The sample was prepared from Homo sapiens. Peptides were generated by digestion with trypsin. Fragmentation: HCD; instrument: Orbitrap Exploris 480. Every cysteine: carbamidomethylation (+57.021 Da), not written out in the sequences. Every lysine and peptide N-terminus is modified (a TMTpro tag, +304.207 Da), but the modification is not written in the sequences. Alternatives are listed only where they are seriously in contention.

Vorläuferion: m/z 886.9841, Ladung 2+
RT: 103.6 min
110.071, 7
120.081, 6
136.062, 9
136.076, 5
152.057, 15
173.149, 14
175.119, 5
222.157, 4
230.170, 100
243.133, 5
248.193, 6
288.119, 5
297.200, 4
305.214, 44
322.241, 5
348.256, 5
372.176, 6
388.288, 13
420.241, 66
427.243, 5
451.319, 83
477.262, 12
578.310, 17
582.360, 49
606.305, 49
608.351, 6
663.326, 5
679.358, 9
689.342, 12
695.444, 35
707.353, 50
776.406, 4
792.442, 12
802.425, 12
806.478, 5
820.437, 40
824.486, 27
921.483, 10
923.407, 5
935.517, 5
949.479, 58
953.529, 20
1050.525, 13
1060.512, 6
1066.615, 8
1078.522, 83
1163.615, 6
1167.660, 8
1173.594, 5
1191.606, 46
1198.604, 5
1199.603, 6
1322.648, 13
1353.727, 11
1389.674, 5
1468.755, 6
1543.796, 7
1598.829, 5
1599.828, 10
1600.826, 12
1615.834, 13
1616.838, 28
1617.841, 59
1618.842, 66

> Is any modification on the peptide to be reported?
No, none to report.

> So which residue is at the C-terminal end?
The residue is lysine (K).

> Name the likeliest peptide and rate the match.
1) DGETLEELMK | 99%

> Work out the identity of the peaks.
451.32 y1 | 582.36 y2 | 695.44 y3 | 824.49 y4 | 953.53 y5 | 1066.62 y6 | 1167.66 y7 | 1353.73 y9 | 420.24 b1 | 477.26 b2 | 606.31 b3 | 707.35 b4 | 820.44 b5 | 949.48 b6 | 1078.52 b7 | 1191.61 b8 | 1322.65 b9 | 806.48 y4-H2O | 935.52 y5-H2O | 689.34 b4-H2O | 802.43 b5-H2O | 1060.51 b7-H2O | 1173.59 b8-H2O | 578.31 a3 | 679.36 a4 | 792.44 a5 | 921.48 a6 | 1050.53 a7 | 1163.62 a8 | 243.13 LE internal | 288.12 GET internal | 372.18 LEE internal | 305.21 whole tag

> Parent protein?
Plastin-3 (PLS3, P13797), residues 257 to 266.